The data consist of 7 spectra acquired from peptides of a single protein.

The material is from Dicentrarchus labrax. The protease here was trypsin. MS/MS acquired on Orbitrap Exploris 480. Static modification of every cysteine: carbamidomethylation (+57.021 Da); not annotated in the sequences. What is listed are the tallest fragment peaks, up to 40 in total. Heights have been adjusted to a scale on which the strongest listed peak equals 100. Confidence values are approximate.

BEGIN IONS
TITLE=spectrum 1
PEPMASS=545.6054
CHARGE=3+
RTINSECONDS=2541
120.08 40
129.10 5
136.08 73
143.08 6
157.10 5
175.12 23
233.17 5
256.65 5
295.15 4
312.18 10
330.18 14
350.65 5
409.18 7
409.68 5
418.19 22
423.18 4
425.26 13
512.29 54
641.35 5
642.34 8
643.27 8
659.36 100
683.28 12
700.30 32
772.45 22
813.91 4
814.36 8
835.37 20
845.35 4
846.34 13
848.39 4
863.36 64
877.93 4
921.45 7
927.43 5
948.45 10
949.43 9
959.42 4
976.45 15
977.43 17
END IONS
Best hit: QDRQDGYIFSLHR
Estimated confidence: secure
What each peak is:
659.36 → y5
136.08 → immonium Y
863.36 → b7
512.29 → y4
120.08 → immonium F
700.30 → b6
175.12 → y1
772.45 → y6
835.37 → a7
976.45 → b8
330.18 → y5²⁺
846.34 → b7-NH3
425.26 → y3
683.28 → b6-NH3
312.18 → y2
948.45 → a8
642.34 → y5-NH3
350.65 → b6²⁺
641.35 → y5-H2O
256.65 → y4²⁺
295.15 → y2-NH3
845.35 → b7-H2O
423.18 → b7-H2O²⁺
959.42 → b8-NH3

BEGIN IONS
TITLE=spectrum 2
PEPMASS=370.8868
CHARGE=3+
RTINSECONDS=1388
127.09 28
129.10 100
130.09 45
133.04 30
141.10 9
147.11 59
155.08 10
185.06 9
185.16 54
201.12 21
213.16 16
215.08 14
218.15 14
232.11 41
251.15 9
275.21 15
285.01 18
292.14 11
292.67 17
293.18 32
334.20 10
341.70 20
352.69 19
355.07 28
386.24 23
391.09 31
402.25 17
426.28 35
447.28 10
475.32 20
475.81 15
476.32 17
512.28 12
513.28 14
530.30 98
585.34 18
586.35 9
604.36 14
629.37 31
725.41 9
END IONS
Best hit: CVIRPVPAAK
Estimated confidence: secure
What each peak is:
129.10 → y1-H2O
147.11 → y1
130.09 → y1-NH3
232.11 → a2
426.28 → y8²⁺
133.04 → a1
386.24 → y4
201.12 → y2-NH3
475.81 → y9²⁺
218.15 → y2
725.41 → b6

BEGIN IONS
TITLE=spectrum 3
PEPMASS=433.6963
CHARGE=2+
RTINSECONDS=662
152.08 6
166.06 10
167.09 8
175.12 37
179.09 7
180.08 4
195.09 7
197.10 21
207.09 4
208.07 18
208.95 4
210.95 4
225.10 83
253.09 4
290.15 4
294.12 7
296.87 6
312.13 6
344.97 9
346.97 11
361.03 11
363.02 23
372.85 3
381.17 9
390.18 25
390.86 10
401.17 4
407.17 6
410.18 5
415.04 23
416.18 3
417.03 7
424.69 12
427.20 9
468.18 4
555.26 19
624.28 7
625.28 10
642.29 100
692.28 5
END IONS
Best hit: SHSQHN(deam)R
Estimated confidence: secure
What each peak is:
642.29 → y5
225.10 → b2
175.12 → y1
390.18 → y6²⁺
197.10 → a2
555.26 → y4
424.69 → parent-H2O²⁺
381.17 → y6-H2O²⁺
427.20 → y3
624.28 → y5-H2O
294.12 → b3-H2O
312.13 → b3
692.28 → b6
410.18 → y3-NH3
253.09 → int. HN(deam)
468.18 → int. SQHN(deam)
290.15 → y2
207.09 → b2-H2O

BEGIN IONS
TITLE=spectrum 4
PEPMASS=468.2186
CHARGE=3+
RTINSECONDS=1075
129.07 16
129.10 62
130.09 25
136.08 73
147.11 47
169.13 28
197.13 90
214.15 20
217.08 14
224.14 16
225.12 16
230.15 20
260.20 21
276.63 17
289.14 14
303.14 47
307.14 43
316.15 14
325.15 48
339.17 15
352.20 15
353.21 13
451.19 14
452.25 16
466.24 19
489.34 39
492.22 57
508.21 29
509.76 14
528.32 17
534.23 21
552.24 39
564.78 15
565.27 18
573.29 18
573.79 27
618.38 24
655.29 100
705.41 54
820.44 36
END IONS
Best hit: PTHDTPVYGQCK
Estimated confidence: secure
What each peak is:
655.29 → y5
197.13 → int. PV
136.08 → immonium Y
129.10 → y1-H2O
492.22 → y4
325.15 → b6²⁺
147.11 → y1
307.14 → y2
552.24 → b5
169.13 → int. PV-CO
130.09 → y1-NH3
534.23 → b5-H2O
276.63 → b5²⁺
316.15 → b6-H2O²⁺
217.08 → int. DT

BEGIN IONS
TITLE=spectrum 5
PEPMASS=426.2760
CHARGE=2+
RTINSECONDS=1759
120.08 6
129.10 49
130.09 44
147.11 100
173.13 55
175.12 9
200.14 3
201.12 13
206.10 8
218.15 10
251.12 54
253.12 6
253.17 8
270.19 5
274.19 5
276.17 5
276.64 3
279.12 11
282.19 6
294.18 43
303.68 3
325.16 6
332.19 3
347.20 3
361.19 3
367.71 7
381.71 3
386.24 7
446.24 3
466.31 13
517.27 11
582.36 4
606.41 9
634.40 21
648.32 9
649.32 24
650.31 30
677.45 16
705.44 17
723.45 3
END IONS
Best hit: IRPVPAAK
Estimated confidence: secure
What each peak is:
147.11 → y1
129.10 → y1-H2O
130.09 → y1-NH3
294.18 → int. PVP
634.40 → b6
705.44 → b7
677.45 → a7
466.31 → b4
201.12 → y2-NH3
218.15 → y2
606.41 → a6
253.17 → b2-NH3
386.24 → y4
282.19 → b5²⁺
270.19 → b2
582.36 → y6
200.14 → y2-H2O

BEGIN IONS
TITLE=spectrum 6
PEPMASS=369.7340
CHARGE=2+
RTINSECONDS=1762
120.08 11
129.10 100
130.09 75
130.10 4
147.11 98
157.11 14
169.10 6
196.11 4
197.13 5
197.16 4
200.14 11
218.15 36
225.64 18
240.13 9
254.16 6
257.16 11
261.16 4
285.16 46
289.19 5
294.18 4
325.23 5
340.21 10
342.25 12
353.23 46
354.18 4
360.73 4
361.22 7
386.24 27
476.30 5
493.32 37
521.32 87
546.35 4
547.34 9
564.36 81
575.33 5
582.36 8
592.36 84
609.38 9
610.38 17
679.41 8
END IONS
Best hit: RPVPAAK
Estimated confidence: secure
What each peak is:
129.10 → y1-H2O
147.11 → y1
521.32 → b5
592.36 → b6
564.36 → a6
130.09 → y1-NH3
353.23 → b3
493.32 → a5
218.15 → y2
386.24 → y4
225.64 → b4²⁺
200.14 → y2-H2O
240.13 → int. PAA
582.36 → y6
361.22 → parent-NH3²⁺
169.10 → int. PA
254.16 → b2
575.33 → b6-NH3
289.19 → y3
325.23 → a3
197.13 → int. PV
130.10 → y1-H2O isotope
360.73 → parent-H2O²⁺
294.18 → int. PVP
261.16 → b5²⁺

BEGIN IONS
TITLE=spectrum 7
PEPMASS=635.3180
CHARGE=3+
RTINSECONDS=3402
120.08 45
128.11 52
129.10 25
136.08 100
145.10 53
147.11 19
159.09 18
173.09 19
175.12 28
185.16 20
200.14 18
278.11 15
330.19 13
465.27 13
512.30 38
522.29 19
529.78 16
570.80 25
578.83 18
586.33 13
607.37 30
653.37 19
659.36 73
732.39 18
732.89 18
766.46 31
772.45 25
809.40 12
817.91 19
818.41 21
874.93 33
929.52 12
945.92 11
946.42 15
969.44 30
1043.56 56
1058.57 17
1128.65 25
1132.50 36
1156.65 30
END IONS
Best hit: (ac)-INQDRQDGYIFSLHR
Estimated confidence: probable
What each peak is:
136.08 → immonium Y
659.36 → y5
128.11 → a1
120.08 → immonium F
512.30 → y4
1132.50 → b9
874.93 → y14²⁺
969.44 → b8
175.12 → y1
772.45 → y6
818.41 → y13²⁺ isotope
817.91 → y13²⁺
330.19 → y5²⁺

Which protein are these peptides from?
Cystatin fetuin-B-type domain-containing protein (A0A8P4G3X5).

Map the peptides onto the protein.
INQDRQDGYIFSLHR (49-63), QDRQDGYIFSLHR (51-63), PTHDTPVYGQCK (105-116), CVIRPVPAAK (135-144), IRPVPAAK (137-144), RPVPAAK (138-144), SHSQHNR (310-316).

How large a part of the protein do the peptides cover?
Of the 508 residues in the protein, the peptides cover 44, or 9%.